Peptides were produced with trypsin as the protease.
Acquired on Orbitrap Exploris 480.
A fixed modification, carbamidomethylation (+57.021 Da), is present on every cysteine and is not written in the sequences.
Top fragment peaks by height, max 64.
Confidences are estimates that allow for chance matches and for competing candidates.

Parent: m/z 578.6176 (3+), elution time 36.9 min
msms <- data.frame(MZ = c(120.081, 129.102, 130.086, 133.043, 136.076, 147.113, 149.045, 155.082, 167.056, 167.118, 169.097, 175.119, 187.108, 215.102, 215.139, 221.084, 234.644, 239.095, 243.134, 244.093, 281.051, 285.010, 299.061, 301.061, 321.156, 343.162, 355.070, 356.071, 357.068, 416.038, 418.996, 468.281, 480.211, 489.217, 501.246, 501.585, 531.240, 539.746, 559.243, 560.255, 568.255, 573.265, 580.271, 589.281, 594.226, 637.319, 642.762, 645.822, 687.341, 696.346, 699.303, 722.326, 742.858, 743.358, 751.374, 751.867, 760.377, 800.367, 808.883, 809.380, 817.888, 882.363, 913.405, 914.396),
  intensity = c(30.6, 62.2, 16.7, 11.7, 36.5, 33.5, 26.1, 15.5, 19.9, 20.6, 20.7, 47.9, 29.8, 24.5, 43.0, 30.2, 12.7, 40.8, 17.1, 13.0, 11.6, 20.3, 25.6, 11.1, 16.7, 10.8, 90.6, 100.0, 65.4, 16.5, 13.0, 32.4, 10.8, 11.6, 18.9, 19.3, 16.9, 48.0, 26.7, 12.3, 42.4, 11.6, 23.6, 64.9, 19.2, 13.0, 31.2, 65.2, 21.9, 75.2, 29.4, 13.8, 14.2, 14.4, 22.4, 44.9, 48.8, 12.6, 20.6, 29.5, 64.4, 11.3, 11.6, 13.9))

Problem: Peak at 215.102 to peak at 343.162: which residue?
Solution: It works out to 128.060, which fits glutamine (Q) (residue mass 128.059).

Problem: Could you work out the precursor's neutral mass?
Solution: 1732.831 Da, obtained as 3 × (m/z − 1.00728).

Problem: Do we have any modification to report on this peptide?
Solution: No reportable modification.

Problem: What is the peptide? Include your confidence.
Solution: VDQTLVTSFCDHRR - 99%

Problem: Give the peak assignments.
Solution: {"120.08": "immonium F", "133.04": "immonium C(cam)", "175.12": "y1", "187.11": "a2", "215.10": "b2", "215.14": "internal TL", "234.64": "y3^2+", "244.09": "internal DQ", "343.16": "b3", "468.28": "y3", "480.21": "y7-H2O^2+", "489.22": "y7^2+", "531.24": "y8-NH3^2+", "539.75": "y8^2+", "580.27": "y9-H2O^2+", "589.28": "y9^2+", "645.82": "y10^2+", "687.34": "y11-H2O^2+", "696.35": "y11^2+", "751.37": "y12-H2O^2+", "751.87": "y12-NH3^2+", "760.38": "y12^2+", "808.88": "y13-H2O^2+", "809.38": "y13-NH3^2+", "817.89": "y13^2+"}

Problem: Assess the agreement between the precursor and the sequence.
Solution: The theoretical m/z is 578.6178, which gives an error of -0.3 ppm.

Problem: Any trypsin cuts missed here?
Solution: 1 found, after R13.

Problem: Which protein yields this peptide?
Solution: Complement C1q subcomponent subunit C (C1QC, E6ZGC8), residues 199 to 212; number of other genes with the same peptide: 1.

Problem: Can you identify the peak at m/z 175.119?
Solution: For m/z 175.119, the assignment is y1: the last residue (R), charge 1+.